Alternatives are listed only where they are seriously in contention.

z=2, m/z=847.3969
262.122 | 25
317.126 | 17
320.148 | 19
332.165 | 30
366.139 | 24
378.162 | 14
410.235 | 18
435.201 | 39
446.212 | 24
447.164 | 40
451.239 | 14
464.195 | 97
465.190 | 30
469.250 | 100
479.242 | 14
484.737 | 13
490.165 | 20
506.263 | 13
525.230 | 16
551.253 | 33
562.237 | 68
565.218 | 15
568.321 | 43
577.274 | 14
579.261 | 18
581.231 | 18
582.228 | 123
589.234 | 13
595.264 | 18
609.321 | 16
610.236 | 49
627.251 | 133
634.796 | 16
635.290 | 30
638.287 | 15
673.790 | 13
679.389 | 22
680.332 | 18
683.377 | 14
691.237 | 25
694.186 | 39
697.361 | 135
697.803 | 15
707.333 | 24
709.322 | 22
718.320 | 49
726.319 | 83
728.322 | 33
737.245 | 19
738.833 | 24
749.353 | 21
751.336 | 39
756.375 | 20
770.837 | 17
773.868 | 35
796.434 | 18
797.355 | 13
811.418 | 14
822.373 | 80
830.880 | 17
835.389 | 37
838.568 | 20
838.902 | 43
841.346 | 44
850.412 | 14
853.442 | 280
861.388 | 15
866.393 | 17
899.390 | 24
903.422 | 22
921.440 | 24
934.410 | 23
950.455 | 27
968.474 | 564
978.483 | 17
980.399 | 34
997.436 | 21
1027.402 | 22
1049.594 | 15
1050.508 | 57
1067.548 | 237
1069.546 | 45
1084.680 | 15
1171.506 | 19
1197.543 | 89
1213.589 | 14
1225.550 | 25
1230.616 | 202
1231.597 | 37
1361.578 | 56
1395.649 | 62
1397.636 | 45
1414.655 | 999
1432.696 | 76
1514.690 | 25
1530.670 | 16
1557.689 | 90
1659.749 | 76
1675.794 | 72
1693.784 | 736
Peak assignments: 262.122 [b2], 317.126 [NW[Oxidation] internal], 378.162 [YVD internal], 447.164 [b3-NH3], 451.239 [y4-H2O], 464.195 [b3], 469.250 [y4], 484.737 [y9++], 568.321 [y5], 610.236 [b4-NH3], 627.251 [b4], 680.332 [y6-NH3], 697.361 [y6], 726.319 [b5], 738.833 [b12++], 773.868 [y13++], 796.434 [y7], 838.902 [precursor-NH3++], 841.346 [b6], 853.442 [y8], 950.455 [y9-H2O], 968.474 [y9], 980.399 [b8-NH3], 997.436 [b8], 1050.508 [y10-NH3], 1067.548 [y10], 1213.589 [y11-NH3], 1225.550 [b10], 1230.616 [y11], 1414.655 [y12-H2O], 1432.696 [y12], 1530.670 [b13-NH3], 1693.784 [precursor]
Sequences that fit:
1. FNW[Oxidation]YVDGVEVHNAK (good)
Chemical formula: C78H108N20O23
Calculated monoisotopic mass: 1692.7896 Da
Precursor error: -6.1 ppm
Explained intensity: 68%
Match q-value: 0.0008
Order not shown by the fragments: H11-N12, A13-K14

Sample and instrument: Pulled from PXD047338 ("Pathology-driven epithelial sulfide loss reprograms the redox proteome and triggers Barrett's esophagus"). Sample: Homo sapiens. Sample conditions: material: esophageal biopsy. Protein cleavage by trypsin. Instrument of acquisition: timsTOF Pro 2.